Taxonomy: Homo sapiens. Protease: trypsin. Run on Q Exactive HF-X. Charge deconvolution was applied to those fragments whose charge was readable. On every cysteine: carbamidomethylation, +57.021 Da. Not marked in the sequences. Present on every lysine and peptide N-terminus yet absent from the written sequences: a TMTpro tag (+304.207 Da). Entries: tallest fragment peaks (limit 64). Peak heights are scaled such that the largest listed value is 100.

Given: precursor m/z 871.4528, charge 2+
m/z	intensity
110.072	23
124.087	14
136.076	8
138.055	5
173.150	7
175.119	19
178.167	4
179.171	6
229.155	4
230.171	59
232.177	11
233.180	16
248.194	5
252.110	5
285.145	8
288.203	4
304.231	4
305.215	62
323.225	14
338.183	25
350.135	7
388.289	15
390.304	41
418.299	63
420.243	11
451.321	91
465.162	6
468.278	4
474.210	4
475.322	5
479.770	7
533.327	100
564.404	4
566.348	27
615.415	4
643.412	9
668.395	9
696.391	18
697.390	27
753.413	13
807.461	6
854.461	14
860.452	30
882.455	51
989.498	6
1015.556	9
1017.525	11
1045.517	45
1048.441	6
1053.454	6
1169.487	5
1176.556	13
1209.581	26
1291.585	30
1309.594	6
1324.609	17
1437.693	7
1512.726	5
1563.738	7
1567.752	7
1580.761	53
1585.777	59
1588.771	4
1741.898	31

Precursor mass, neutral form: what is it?
1740.891 Da, found by subtracting 1.00728 from the m/z and multiplying the difference by 2.

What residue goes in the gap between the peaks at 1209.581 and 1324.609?
The distance between the peaks is 115.028, which fits the residue mass of aspartate (D), 115.027.

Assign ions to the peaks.
533.327 (b2) | 451.321 (y1) | 418.299 (b1) | 305.215 (cleaved tag) | 882.455 (b5) | 1045.517 (b6) | 390.304 (a1) | 1741.898 (parent) | 1291.585 (b8) | 860.452 (y4) | 697.390 (y3) | 566.348 (y2) | 1209.581 (y7) | 696.391 (b3) | 1324.609 (y8) | 854.461 (a5) | 1176.556 (b7) | 753.413 (b4) | 1017.525 (a6) | 668.395 (a3) | 136.076 (imm Y) | 350.135 (internal YGE) | 465.162 (internal DYGE) | 989.498 (y5)

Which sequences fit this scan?
IDYGEYMDK (prob. 99%)

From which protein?
Single-stranded DNA-binding protein, mitochondrial (SSBP1, Q04837), residues 114 to 122.